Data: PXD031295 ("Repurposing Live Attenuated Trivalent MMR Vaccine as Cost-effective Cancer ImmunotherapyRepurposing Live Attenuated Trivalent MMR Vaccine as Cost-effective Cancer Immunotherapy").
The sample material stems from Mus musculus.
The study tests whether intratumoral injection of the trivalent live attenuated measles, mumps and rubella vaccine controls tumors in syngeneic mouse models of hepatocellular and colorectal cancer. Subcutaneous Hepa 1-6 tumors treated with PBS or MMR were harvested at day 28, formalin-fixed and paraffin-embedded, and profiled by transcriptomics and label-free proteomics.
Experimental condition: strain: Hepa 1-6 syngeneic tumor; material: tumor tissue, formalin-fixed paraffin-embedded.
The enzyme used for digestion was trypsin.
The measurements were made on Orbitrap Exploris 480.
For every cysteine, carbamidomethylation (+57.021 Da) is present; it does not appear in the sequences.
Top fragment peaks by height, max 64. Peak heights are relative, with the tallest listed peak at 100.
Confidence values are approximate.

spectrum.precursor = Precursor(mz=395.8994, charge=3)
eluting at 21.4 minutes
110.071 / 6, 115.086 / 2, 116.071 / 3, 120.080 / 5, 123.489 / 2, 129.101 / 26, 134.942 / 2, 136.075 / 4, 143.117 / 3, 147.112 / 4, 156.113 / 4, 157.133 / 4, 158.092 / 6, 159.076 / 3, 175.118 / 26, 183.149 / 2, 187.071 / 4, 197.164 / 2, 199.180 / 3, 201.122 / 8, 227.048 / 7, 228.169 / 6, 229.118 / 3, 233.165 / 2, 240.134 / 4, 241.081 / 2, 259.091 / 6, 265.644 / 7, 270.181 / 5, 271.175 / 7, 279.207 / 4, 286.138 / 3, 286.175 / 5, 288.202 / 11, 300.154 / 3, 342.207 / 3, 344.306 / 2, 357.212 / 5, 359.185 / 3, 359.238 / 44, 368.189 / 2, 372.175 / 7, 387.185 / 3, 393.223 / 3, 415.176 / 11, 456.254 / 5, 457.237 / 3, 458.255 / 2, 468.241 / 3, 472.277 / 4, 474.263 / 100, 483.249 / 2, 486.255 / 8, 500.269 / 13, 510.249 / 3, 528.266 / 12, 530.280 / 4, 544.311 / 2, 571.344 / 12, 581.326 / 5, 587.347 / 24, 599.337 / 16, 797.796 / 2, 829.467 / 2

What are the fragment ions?
175.12 y1; 288.20 y2; 359.24 y3; 474.26 y4; 587.35 y5; 829.47 y7; 228.17 b2; 357.21 b3; 486.26 b4; 599.34 b5; 158.09 y1-NH3; 271.18 y2-NH3; 456.25 y4-H2O; 457.24 y4-NH3; 342.21 y6-NH3 2+; 468.24 b4-H2O; 581.33 b5-H2O; 571.34 a5; 159.08 DA-CO internal; 187.07 DA internal; 201.12 ID-CO internal; 229.12 ID internal; 241.08 EE-H2O internal; 259.09 EE internal; 300.15 IDA internal; 372.18 EEI internal; 387.19 KEE internal; 500.27 KEEI internal

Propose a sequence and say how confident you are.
{"VKEEIIDAIR": "high, 98%"}